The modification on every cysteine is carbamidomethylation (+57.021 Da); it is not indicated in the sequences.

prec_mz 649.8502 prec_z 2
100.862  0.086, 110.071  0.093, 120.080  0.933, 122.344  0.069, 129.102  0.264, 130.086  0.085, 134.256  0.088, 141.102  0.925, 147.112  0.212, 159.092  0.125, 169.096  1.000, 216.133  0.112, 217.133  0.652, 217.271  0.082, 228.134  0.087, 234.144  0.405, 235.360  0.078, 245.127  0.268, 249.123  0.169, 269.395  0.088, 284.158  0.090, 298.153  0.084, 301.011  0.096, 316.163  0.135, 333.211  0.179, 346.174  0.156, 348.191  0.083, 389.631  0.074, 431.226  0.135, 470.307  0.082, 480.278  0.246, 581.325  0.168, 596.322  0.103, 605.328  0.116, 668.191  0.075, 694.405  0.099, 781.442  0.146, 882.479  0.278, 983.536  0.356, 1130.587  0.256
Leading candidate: APFTTSLTFVSK
How sure: confident, 99%
Modifications: none | Chemical formula: C61H95N13O18 | Monoisotopic mass: 1297.6918 Da | Share of listed intensity explained: 81% | Bond coverage: 10 of 11 | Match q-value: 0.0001 | Protein's organism: Nitrospira moscoviensis | Order taken from the database: A1-P2
Assignments: 120.08 immonium F, 129.10 y1-H2O, 130.09 y1-NH3, 141.10 a2, 147.11 y1, 169.10 b2, 216.13 y2-H2O, 217.13 int. PF-CO, 234.14 y2, 245.13 int. PF, 249.12 int. FT, 298.15 b3-H2O, 316.16 b3, 333.21 y3, 346.17 int. PFT, 348.19 int. TFV, 480.28 y4, 581.33 y5, 605.33 y11-H2O 2+, 694.41 y6, 781.44 y7, 882.48 y8, 983.54 y9

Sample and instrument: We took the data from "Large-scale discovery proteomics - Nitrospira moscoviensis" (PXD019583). Sample from Nitrospira moscoviensis. Experimental condition: run type: fraction series; strain: M-1; genome: NZ_CP011801.1; material: cells; medium: NOB mineral salts medium with nitrite; setting: membrane bioreactor, steady state; extract: soluble protein fraction, high pH reversed-phase fractionated; fraction: high pH fraction 7. Digestion of the proteins employed trypsin. Measured on Q Exactive.